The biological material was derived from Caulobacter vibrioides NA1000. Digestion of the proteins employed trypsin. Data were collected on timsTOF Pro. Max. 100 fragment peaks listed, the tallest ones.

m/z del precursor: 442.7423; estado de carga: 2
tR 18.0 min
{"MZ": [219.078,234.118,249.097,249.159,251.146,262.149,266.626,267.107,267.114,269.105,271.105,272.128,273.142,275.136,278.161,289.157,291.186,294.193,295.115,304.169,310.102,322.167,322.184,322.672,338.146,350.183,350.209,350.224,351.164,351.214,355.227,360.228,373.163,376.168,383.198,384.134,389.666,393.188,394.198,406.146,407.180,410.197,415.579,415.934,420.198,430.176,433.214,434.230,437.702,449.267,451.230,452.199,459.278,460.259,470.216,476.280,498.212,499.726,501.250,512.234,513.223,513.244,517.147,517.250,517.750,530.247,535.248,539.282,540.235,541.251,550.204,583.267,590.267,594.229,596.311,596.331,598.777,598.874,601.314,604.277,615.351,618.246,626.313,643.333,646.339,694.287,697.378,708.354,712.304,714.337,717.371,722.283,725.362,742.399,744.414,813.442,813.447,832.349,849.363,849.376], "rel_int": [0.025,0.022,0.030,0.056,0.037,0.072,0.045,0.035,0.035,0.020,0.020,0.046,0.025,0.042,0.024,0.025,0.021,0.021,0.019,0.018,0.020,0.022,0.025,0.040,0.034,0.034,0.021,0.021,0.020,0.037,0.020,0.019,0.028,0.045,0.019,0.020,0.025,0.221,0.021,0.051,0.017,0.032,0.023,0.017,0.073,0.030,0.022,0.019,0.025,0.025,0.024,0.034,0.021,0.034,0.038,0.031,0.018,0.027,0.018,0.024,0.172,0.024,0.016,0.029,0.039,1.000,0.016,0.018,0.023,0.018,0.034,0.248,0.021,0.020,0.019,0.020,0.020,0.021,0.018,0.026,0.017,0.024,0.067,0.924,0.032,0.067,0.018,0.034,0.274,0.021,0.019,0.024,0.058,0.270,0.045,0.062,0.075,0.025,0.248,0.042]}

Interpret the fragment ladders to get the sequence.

Neutral precursor mass: 883.470 Da, from m/z 442.7423 at charge 2+.

Here is the y series, read from the C-terminus and starting from water plus a proton (19.018):
y2 262.149: +243.131 = a gap consistent with D + K, or R + S
y3 393.188: +131.039 = M
y4 530.247: +137.059 = H
y5 643.333: +113.086 = L/I
y6 742.399: +99.066 = V
y7 813.442: +71.043 = A
From the final y ion to the whole peptide (MH+): 71.04 = A

From these steps alone: AAVLHM(243.131 Da). Leu and Ile weigh the same, so both are written L.

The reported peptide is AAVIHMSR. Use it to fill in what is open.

- SR: calculated 243.133, observed 243.131
The whole peptide comes to 883.470 Da, against 883.470 measured.

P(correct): 99%
Annotated peaks: y2 262.149; y3 393.188; y4 530.247; y5 643.333; y5(2+) 322.167; y6 742.399; y7 813.442; b4 355.227; y3-NH3 376.168; y4-H2O 512.234; y4-NH3 513.223; y5-NH3 626.313; y6-NH3 725.362; p-NH3(2+) 434.230; int(MS) 219.078; int(HM) 269.105
Probably mixed in: KYLAHEYMNR [z=3] - y2 289.157; y3 420.198; b4 476.280; y5 712.304; y6 849.363